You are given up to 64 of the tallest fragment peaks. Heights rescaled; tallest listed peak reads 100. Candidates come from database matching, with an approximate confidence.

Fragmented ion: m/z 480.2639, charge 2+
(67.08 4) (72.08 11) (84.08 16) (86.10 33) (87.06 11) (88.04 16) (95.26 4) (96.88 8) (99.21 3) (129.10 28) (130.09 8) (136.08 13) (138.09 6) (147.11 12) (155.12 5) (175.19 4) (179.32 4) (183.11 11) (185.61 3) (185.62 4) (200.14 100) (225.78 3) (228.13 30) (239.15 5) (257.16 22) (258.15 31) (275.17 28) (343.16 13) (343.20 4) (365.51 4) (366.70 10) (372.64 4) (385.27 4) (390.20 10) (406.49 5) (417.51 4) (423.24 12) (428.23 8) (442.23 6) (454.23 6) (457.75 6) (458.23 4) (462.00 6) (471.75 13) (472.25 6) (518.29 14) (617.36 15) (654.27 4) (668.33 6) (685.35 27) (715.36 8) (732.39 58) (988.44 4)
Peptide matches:
#1 NIDVKDQK (50%)
#2 NLDVKDQK (50%)
Leucine and isoleucine cannot be told apart here.
Neutral mass: 958.513 Da
Interpreted peaks, taking the likeliest candidate:
72.08	immonium V
84.08	immonium K-NH3
86.10	immonium L/I
87.06	a1
88.04	immonium D
129.10	y1-H2O
130.09	y1-NH3
147.11	y1
200.14	a2
228.13	b2
257.16	y2-H2O
258.15	y2-NH3
275.17	y2
343.16	b3
343.20	int. DVK
366.70	y6++
390.20	y3
423.24	y7++
442.23	b4
458.23	int. DVKD
471.75	prec-NH3++
518.29	y4
617.36	y5
668.33	b6-NH3
685.35	b6
715.36	y6-NH3
732.39	y6

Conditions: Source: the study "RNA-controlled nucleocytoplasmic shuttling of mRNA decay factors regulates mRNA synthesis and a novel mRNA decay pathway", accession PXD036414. The sample comes from Saccharomyces cerevisiae. Protein digestion was performed with trypsin. Spectra were recorded on Q Exactive using HCD fragmentation.